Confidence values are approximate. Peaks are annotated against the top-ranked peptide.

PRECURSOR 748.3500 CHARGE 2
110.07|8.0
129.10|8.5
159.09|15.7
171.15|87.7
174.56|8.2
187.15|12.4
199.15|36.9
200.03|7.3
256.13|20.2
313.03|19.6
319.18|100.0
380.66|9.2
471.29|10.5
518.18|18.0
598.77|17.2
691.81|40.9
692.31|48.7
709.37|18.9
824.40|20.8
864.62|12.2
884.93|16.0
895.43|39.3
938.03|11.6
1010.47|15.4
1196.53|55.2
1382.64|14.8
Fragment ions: 319.18 y3; 709.37 y6; 824.40 y7; 895.43 y8; 1010.47 y9; 1196.53 y11; 598.77 y11 2+; 691.81 y12 2+; 159.09 imm W
Peptide matches:
1. LWGEDADKFDGSR (prob. 99%)
Mods: none
Molecular formula: C65H94N18O23
Calculated monoisotopic mass: 1494.6739 Da
Mass error: +7.7 ppm
Protein: Replication protein A 70 kDa DNA-binding subunit (RPA1, P27694)
Neutral mass: 1494.685 Da
Stretches of unproven order: G3-E4, K8-D10, G11-R13

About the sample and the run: Sample: Homo sapiens. The technique used to fragment the peptides was HCD.